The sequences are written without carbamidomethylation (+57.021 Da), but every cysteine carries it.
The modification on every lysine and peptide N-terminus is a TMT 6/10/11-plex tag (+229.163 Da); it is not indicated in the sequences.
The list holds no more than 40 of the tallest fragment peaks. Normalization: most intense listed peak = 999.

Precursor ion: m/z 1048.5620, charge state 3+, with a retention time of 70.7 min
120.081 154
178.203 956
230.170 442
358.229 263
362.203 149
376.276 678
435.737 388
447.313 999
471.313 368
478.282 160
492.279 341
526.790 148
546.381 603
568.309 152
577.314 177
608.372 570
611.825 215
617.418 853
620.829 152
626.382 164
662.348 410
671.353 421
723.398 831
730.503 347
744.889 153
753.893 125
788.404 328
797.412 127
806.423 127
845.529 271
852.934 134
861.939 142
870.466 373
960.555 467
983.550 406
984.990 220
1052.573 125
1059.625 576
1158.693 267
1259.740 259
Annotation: 376.28 y(1) | 447.31 y(2) | 546.38 y(3) | 617.42 y(4) | 730.50 y(5) | 845.53 y(6) | 960.56 y(7) | 1059.63 y(8) | 1158.69 y(9) | 1259.74 y(10) | 358.23 b(1) | 471.31 b(2) | 608.37 b(3) | 723.40 b(4) | 362.20 b(4) 2+ | 870.47 b(5) | 435.74 b(5) 2+ | 983.55 b(6) | 492.28 b(6) 2+ | 753.89 b(11) 2+ | 797.41 b(12) 2+ | 1052.57 b(7)-H2O | 526.79 b(7)-H2O 2+ | 577.31 b(8)-H2O 2+ | 620.83 b(9)-H2O 2+ | 671.35 b(10)-H2O 2+ | 744.89 b(11)-H2O 2+ | 788.40 b(12)-H2O 2+ | 120.08 imm(F) | 230.17 whole tag
Top candidate: QIHN(+0.98)FISTSTFSQYTVVDDIAVAK [secure]
PTMs: deamidation on N4
Monoisotopic mass: 3142.6592 Da
Precursor mass error: +1.6 ppm
Share of listed intensity explained: 81%
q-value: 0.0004
Species: Mus musculus
Neutral mass: 3142.664 Da
Order not fixed by the main ion series: S7-F11, Q13-Y14

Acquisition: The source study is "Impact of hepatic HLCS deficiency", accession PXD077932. The sample under study is from Mus musculus. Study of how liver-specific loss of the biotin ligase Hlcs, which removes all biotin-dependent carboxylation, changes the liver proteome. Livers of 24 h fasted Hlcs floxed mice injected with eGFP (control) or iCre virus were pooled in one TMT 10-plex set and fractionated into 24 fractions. Experimental condition: run type: fraction series; material: liver; genotype: Hlcs floxed; time: 24 h fasted; tmt mix: eGFP-injected control and iCre-injected Hlcs liver knockout; fraction: 8. Digestion of the proteins employed trypsin. For these measurements the instrument was Orbitrap Fusion Lumos and fragmentation was done by HCD.